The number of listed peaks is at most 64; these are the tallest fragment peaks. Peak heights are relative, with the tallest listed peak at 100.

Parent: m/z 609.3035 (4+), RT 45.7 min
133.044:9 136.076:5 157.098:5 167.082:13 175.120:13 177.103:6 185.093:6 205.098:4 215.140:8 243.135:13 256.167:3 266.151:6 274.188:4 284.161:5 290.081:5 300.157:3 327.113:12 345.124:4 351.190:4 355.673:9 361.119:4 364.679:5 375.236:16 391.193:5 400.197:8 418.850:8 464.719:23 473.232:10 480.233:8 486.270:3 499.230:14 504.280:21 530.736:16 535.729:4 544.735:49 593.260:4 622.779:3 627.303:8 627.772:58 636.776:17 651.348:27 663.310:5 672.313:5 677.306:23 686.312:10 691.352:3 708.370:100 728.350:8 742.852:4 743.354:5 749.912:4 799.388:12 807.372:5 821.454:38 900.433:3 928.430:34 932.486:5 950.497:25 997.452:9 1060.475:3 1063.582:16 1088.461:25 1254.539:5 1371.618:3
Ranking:
- RH(cam)EFTAEC(cam)PSVLELGFETVR	low
- (cam)-RHEFTAEC(cam)PSVLELGFETVR	very low
Observed mass: 2433.185 Da
What each peak is (top candidate): [(175.120, "y1+"), (274.188, "y2+"), (375.236, "y3+"), (504.280, "y4+"), (651.348, "y5+"), (708.370, "y6+"), (821.454, "y7+"), (950.497, "y8+"), (1063.582, "y9+"), (351.190, "b2+"), (480.233, "b3+"), (627.303, "b4+"), (728.350, "b5+"), (364.679, "b5++"), (799.388, "b6+"), (400.197, "b6++"), (928.430, "b7+"), (464.719, "b7++"), (1088.461, "b8+"), (544.735, "b8++"), (593.260, "b9++"), (636.776, "b10++"), (1371.618, "b11+"), (686.312, "b11++"), (742.852, "b12++"), (807.372, "b13++"), (486.270, "y4-H2O+"), (932.486, "y8-H2O+"), (355.673, "b5-H2O++"), (391.193, "b6-H2O++"), (535.729, "b8-H2O++"), (1254.539, "b10-H2O+"), (627.772, "b10-H2O++"), (677.306, "b11-H2O++"), (900.433, "a7+"), (157.098, "internal-PS-CO"), (167.082, "internal-PS-H2O"), (177.103, "internal-GF-CO"), (185.093, "internal-PS"), (205.098, "internal-GF"), (215.140, "internal-LE-CO"), (243.135, "internal-LE"), (266.151, "internal-PSV-H2O"), (284.161, "internal-PSV"), (290.081, "internal-EC(cam)"), (300.157, "internal-ELG"), (327.113, "internal-C(cam)PS-H2O"), (345.124, "internal-C(cam)PS"), (361.119, "internal-AEC(cam)"), (133.044, "imm. C(cam)"), (743.354, "b12++ M+1")]

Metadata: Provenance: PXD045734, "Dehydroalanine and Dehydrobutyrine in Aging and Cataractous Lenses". Sample: Homo sapiens. The sample: material: lens fiber cells; extract: urea-insoluble fraction; lens region: outer nucleus. Proteins were subjected to digestion with trypsin. The instrument was Q Exactive, and the fragmentation method was HCD.